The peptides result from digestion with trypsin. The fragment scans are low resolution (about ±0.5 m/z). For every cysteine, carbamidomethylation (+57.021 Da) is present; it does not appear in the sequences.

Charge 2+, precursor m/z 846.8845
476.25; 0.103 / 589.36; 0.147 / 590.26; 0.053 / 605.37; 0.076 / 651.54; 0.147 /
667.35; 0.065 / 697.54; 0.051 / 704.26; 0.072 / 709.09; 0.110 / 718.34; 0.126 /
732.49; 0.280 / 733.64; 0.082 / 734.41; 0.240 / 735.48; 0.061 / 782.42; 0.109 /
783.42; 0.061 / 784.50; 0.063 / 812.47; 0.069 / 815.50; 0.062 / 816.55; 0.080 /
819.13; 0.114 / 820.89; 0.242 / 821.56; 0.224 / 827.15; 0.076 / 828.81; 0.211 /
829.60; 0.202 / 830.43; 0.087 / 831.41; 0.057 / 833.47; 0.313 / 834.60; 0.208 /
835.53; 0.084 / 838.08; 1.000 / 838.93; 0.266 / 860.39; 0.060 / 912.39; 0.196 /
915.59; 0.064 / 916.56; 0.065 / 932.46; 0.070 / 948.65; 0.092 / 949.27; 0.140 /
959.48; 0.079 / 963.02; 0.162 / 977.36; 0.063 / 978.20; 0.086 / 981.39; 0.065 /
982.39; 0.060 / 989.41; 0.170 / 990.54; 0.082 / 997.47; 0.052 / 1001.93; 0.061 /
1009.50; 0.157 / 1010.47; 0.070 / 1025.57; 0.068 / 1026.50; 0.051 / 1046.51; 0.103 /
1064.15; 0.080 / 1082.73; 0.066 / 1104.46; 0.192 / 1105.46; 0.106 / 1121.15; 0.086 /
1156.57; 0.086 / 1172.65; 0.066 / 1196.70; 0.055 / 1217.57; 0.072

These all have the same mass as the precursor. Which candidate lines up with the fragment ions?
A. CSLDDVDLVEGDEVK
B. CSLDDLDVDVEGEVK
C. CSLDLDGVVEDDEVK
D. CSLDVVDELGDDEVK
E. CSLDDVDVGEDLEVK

C

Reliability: very high
Peak annotations: b4 = 476.25 | b5 = 589.36 | b5 isotope = 590.26 | y5 = 605.37 | b6 = 704.26 | y6 = 734.41 | y6 isotope = 735.48 | y7-H2O = 815.50 | y7 = 833.47 | y7 isotope = 834.60 | parent-H2O 2+ = 838.08 | b8 = 860.39 | y8-NH3 = 915.59 | y8 = 932.46 | b9 = 959.48 | y9 = 989.41 | y9 isotope = 990.54 | y10 = 1104.46 | y10 isotope = 1105.46 | y11 = 1217.57